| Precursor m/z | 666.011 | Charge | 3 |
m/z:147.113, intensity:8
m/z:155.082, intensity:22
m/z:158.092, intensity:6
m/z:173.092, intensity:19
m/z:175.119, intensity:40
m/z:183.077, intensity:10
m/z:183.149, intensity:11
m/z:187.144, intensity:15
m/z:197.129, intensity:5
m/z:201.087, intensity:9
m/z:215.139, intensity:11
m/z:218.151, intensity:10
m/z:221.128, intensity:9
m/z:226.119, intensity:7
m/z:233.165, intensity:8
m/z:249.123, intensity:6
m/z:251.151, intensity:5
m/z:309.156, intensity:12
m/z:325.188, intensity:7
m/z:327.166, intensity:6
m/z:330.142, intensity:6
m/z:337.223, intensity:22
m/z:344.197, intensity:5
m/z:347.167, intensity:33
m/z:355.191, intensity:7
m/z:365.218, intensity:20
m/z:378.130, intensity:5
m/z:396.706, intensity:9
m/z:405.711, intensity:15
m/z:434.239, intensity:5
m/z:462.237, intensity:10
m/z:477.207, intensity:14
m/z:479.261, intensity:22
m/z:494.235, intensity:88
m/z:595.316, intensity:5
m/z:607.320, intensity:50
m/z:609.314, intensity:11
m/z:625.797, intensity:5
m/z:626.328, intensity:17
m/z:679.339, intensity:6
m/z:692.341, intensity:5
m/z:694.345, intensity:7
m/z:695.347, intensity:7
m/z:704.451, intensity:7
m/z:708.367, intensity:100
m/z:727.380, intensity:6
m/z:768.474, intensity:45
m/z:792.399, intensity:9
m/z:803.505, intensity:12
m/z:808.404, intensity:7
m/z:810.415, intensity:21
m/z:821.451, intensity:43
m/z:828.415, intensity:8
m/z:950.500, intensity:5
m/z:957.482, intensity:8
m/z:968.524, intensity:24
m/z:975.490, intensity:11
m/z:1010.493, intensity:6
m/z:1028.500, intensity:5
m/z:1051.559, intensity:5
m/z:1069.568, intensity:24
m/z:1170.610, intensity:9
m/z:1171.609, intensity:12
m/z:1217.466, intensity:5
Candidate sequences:
  EAPGPINFTTFLTLFGDR 0.99
Theoretical neutral mass: 1995.0102 Da | Cleavages seen: 11 of 17 | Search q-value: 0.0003 | Protein: EF-hand domain-containing protein (M513_06281, A0A085NR54) | Species: Trichuris suis | Measured neutral mass: 1995.011 Da | Stretches of unproven order: E1-A2, P3-N7, G16-D17
Fragment matches: 155.08 internal PG, 158.09 y1-NH3, 173.09 a2, 175.12 y1, 183.08 b2-H2O, 187.14 internal LT-CO, 197.13 internal LT-H2O, 201.09 b2, 215.14 internal LT, 221.13 internal FT-CO, 226.12 internal APG, 249.12 internal FT, 325.19 internal PIN, 330.14 y3-NH3, 347.17 y3, 365.22 internal PGPI, 477.21 y4-NH3, 479.26 internal PGPIN, 494.24 y4, 607.32 y5, 626.33 internal PGPINF, 679.34 b7, 708.37 y6, 808.40 b8-H2O, 821.45 y7, 968.52 y8, 1010.49 b10-H2O, 1028.50 b10, 1051.56 y9-H2O, 1069.57 y9, 1170.61 y10, 1171.61 y10 isotope

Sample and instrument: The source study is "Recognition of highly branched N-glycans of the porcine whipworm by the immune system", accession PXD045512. Sample origin: Trichuris suis. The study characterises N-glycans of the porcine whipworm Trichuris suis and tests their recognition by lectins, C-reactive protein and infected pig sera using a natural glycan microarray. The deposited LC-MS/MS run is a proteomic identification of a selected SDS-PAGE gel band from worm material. Protein digestion was performed with trypsin. MS instrument: Q Exactive.